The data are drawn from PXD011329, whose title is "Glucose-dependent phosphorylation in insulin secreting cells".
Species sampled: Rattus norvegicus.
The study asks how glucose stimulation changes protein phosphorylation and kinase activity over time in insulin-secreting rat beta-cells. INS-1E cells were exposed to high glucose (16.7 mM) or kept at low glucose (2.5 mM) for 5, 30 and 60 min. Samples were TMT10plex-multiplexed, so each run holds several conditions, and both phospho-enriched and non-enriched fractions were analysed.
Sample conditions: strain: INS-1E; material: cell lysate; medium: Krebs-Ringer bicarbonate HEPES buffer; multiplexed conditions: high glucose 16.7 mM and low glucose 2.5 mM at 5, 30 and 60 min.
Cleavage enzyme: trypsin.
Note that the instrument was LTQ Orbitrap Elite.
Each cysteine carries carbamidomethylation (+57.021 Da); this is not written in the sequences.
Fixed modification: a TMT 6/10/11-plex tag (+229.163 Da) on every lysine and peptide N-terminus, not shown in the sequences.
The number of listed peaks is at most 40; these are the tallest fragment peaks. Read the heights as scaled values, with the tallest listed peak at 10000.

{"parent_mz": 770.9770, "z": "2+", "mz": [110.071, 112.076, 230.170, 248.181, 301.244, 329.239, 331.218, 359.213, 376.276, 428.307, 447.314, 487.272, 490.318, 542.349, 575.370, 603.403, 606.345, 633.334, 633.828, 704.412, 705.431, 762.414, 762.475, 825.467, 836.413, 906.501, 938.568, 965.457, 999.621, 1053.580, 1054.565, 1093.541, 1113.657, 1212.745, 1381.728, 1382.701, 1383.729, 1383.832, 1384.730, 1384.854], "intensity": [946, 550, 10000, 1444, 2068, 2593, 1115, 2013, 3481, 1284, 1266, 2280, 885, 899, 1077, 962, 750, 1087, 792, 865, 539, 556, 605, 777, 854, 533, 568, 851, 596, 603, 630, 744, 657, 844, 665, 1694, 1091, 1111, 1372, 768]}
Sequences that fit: {"VVNGPEILNK": "very high, 99%"}
Error: +0.3 ppm | Explained intensity: 44% | Backbone bonds with an ion: 7 of 9 | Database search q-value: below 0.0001 | From protein: Vesicle-fusing ATPase (Nsf, Q9QUL6) | Location: 284-293 | Taxon: Rattus norvegicus | Measured neutral mass: 1539.939 Da | Residues whose order the peaks leave open: G4-E6
Annotated peaks: {"y1": 376.276, "y2": 490.318, "y3": 603.403, "b1": 329.239, "b2": 428.307, "b3": 542.349, "b6": 825.467, "a1": 301.244, "whole tag": 230.170}